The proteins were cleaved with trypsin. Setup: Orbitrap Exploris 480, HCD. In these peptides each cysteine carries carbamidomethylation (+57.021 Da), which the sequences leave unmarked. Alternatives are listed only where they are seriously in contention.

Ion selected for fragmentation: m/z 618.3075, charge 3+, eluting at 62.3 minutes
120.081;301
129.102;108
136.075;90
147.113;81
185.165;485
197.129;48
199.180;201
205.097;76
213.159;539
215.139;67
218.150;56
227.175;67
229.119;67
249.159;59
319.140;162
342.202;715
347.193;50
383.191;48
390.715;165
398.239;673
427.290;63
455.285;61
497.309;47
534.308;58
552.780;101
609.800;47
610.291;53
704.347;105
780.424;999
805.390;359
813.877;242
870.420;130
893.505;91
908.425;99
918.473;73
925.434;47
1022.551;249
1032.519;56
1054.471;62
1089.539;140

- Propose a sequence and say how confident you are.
  ILDDTLKEVNSDYEAK
Reliability: very high, 99%

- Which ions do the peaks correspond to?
  y1-18: 129.102
imm(Y): 136.075
y1: 147.113
a2: 199.180
y2: 218.150
b2: 227.175
b3: 342.202
y3: 347.193
y14^2+: 813.877
y15^2+: 870.420
y8: 925.434
y9: 1054.471
Probably co-isolated: FGNLTELDAEK/2 at m/z 618.81, with b2 205.097, b3 319.140, y6 704.347, y7 805.390, y8 918.473, y9 1032.519, y10 1089.539